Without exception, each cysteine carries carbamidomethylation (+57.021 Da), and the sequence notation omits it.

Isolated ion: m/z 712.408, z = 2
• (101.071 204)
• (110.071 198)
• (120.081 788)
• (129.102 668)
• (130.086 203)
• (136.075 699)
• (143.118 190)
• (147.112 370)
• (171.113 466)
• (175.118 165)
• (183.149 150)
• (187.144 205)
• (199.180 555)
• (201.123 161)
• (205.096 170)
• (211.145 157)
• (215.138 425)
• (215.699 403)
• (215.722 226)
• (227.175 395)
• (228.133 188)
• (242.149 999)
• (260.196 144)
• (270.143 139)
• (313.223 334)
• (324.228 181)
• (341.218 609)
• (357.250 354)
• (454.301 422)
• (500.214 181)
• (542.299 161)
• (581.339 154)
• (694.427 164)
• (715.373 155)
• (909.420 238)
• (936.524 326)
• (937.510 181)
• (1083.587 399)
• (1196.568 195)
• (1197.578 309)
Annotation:
imm Q 101.071
imm H 110.071
imm F 120.081
y1-H2O 129.102
y1-NH3 130.086
a2 143.118
y1 147.112
b2 171.113
int PL-CO 183.149
int IS 201.123
int PL 211.145
int GAV 228.133
b3 242.149
y2 260.196
a4 313.223
b4 341.218
y3 357.250
y9²⁺ 542.299
y5 581.339
y6 694.427
y8 936.524
y9 1083.587
Ranking:
1) LGAVFNQISHPLK, probability 99%
Formula: C66H106N18O17
Monoisotopic mass: 1422.7983 Da
Explained intensity: 58%
Bond coverage: 9 of 12

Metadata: enzyme=trypsin. Fragmentation by HCD; spectra measured on Q Exactive HF-X.